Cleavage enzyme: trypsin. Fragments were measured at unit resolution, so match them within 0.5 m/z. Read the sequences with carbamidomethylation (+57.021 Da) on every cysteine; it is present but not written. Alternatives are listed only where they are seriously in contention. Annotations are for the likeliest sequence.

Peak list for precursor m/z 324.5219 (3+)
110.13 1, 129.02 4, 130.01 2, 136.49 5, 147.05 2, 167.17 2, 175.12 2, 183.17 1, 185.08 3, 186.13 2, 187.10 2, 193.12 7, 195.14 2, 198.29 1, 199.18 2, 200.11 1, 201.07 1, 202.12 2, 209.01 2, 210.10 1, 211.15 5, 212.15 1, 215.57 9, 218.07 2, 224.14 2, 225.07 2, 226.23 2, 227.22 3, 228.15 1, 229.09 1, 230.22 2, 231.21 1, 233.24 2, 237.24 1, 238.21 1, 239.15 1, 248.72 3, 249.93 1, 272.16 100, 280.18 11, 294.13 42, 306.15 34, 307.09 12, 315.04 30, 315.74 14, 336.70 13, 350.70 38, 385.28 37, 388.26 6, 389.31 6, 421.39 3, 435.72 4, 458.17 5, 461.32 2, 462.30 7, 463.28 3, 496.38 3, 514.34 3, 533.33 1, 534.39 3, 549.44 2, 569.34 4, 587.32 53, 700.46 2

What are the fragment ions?
175.12: y1 +R, 272.16: y2 +P, 385.28: y3 +I, 514.34: y4 +E, 435.72: y7(2+) +KDI, 458.17: b4, 587.32: b5 +E, 294.13: b5(2+), 700.46: b6 +I, 350.70: b6(2+), 569.34: b5-18, 202.12: a2

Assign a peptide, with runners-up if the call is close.
TKDIEIPR
Conf.: 0.99
Other candidates: none close

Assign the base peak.
You are looking at y2 at m/z 272.16, which corresponds to the last 2 residues (PR), charge 1+.